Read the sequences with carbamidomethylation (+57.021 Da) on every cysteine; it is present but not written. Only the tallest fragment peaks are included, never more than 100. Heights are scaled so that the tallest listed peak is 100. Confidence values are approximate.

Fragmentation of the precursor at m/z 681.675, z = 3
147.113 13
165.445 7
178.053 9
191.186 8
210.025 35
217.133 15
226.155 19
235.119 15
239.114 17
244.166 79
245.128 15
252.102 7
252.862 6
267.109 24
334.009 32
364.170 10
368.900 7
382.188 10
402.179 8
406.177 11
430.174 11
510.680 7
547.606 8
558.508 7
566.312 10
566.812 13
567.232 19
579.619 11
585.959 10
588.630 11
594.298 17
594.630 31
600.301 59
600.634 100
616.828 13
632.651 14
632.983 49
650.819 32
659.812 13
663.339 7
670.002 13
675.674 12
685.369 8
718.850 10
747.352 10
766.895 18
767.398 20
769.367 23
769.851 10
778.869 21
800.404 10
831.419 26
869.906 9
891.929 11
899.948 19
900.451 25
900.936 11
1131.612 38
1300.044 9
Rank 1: FPHEYHTPTSRFPTTPK
Confidence: 99%
Not ruled out: nothing close
Chemical formula: C95H135N25O26
Explained intensity: 53%
Bonds covered: 9 of 16
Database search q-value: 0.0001
Explained peaks: 147.11 = y1 | 244.17 = y2 | 1131.61 = y10 | 566.31 = y10++ | 616.83 = y11++ | 685.37 = y12++ | 766.90 = y13++ | 831.42 = y14++ | 899.95 = y15++ | 600.30 = y15+++ | 632.65 = y16+++ | 245.13 = b2 | 382.19 = b3 | 406.18 = b6++ | 226.16 = y2-H2O | 217.13 = a2 | 675.67 = precursor-H2O+++ | 402.18 = YHT internal | 430.17 = HEY internal | 567.23 = HEYH internal | 566.81 = y10++ isotope | 600.63 = y15+++ isotope | 767.40 = y13++ isotope | 900.45 = y15++ isotope

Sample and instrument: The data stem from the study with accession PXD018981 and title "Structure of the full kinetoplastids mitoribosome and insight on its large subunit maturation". Species in the dataset: Leishmania tarentolae and Trypanosoma cruzi cruzi. The proteins underwent trypsin digestion. The data come from Q Exactive.